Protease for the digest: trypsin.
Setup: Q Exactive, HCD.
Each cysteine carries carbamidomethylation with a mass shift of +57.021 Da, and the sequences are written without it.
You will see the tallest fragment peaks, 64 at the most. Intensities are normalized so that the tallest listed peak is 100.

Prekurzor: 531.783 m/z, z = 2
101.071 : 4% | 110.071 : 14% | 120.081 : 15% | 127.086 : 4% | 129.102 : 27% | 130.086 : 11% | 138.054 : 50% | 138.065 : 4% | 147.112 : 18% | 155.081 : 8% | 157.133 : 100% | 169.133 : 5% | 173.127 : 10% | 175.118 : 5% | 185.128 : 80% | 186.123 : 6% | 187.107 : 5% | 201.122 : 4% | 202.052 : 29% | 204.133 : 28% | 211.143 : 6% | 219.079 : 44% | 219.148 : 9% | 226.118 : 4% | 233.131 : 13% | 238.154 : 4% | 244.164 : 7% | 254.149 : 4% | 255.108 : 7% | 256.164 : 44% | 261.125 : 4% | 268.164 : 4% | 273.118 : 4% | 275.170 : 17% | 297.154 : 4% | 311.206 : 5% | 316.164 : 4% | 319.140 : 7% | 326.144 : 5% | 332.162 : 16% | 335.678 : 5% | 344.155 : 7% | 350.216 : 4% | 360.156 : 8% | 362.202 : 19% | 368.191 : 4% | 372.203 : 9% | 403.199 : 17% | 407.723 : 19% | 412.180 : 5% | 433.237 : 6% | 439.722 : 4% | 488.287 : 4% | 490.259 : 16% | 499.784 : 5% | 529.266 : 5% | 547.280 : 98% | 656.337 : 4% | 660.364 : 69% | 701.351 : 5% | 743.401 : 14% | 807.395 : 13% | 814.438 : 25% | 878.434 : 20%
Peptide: ALAM[Oxidation]IGGASAGK
Confidence in the match: 99%
Other possibilities: none
PTMs: oxidation on M4
Calculated monoisotopic mass: 1061.5539 Da
Intensity explained: 74%
Bond coverage: 10 of 11
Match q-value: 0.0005
Neutral mass: 1061.551 Da
Peak annotations:
101.071 : 4% "?" | 110.071 : 14% "?" | 120.081 : 15% "?" | 127.086 : 4% "?" | 129.102 : 27% "y1-H2O" | 130.086 : 11% "y1-NH3" | 138.054 : 50% "?" | 138.065 : 4% "?" | 147.112 : 18% "y1" | 155.081 : 8% "?" | 157.133 : 100% "a2" | 169.133 : 5% "?" | 173.127 : 10% "?" | 175.118 : 5% "?" | 185.128 : 80% "b2" | 186.123 : 6% "y2-H2O" | 187.107 : 5% "y2-NH3" | 201.122 : 4% "?" | 202.052 : 29% "?" | 204.133 : 28% "y2" | 211.143 : 6% "?" | 219.079 : 44% "internal-AM[Oxidation]" | 219.148 : 9% "?" | 226.118 : 4% "?" | 233.131 : 13% "internal-M[Oxidation]I-CO" | 238.154 : 4% "b3-H2O" | 244.164 : 7% "?" | 254.149 : 4% "?" | 255.108 : 7% "?" | 256.164 : 44% "b3" | 261.125 : 4% "internal-M[Oxidation]I" | 268.164 : 4% "?" | 273.118 : 4% "internal-GGAS" | 275.170 : 17% "y3" | 297.154 : 4% "?" | 311.206 : 5% "?" | 316.164 : 4% "?" | 319.140 : 7% "?" | 326.144 : 5% "?" | 332.162 : 16% "internal-LAM[Oxidation]" | 335.678 : 5% "?" | 344.155 : 7% "?" | 350.216 : 4% "?" | 360.156 : 8% "?" | 362.202 : 19% "y4" | 368.191 : 4% "?" | 372.203 : 9% "?" | 403.199 : 17% "b4" | 407.723 : 19% "y10-CH4SO(2+)" | 412.180 : 5% "?" | 433.237 : 6% "y5" | 439.722 : 4% "y10(2+)" | 488.287 : 4% "?" | 490.259 : 16% "y6" | 499.784 : 5% "p-CH4SO(2+)" | 529.266 : 5% "y7-H2O" | 547.280 : 98% "y7" | 656.337 : 4% "?" | 660.364 : 69% "y8" | 701.351 : 5% "?" | 743.401 : 14% "y9-CH4SO" | 807.395 : 13% "y9" | 814.438 : 25% "y10-CH4SO" | 878.434 : 20% "y10"